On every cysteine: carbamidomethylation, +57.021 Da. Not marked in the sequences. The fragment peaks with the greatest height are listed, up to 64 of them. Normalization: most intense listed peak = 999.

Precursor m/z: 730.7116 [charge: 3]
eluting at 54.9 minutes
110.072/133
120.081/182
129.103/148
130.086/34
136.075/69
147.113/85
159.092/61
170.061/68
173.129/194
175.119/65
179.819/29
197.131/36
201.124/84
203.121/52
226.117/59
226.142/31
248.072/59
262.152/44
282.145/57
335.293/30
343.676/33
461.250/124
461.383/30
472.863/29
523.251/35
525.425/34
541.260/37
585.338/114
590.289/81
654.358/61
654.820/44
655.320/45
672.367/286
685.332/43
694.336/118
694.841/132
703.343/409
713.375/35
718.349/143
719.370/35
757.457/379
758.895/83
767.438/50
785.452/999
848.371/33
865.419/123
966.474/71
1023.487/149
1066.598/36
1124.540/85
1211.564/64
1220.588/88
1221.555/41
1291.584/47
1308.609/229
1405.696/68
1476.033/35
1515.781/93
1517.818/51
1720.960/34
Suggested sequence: RLLSDSLPPSTGTFQEAQSR
Estimated probability: 0.99
Next best: none
PTMs: none | Calculated monoisotopic mass: 2189.1077 Da | Matched intensity: 73% | Backbone bonds with an ion: 14 of 19 | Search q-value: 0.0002 | Protein: Talin-1 (TLN1, Q9Y490) | Organism: Homo sapiens | Order taken from the database: R1-D5, A17-Q18
Peak annotations: 175.119 y(1)+, 262.152 y(2)+, 461.250 y(4)+, 590.289 y(5)+, 718.349 y(6)+, 865.419 y(7)+, 966.474 y(8)+, 1023.487 y(9)+, 1124.540 y(10)+, 1211.564 y(11)+, 1308.609 y(12)+, 654.820 y(12)++, 1405.696 y(13)+, 703.343 y(13)++, 585.338 b(5)+, 672.367 b(6)+, 785.452 b(7)+, 1066.598 b(10)+, 1291.584 y(12)-NH3+, 694.336 y(13)-H2O++, 654.358 b(6)-H2O+, 767.438 b(7)-H2O+, 757.457 a(7)+, 173.129 internal LS-CO, 201.124 internal LS, 282.145 internal PPS, 541.260 internal PPSTGT, 120.081 Imm-F, 655.320 y(12)++ M+1, 694.841 y(13)-H2O++ M+1

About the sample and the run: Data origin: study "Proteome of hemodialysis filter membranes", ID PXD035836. The sample material stems from Homo sapiens. Sample conditions: material: hemodialysis membrane eluate; clinical group: end stage renal disease; treatment: hemodialysis; extract: chaotropic buffer elution; time: day 5; method: Orbitrap Exploris 480 with FAIMS. The protease used was trypsin. Method used for fragmentation: HCD.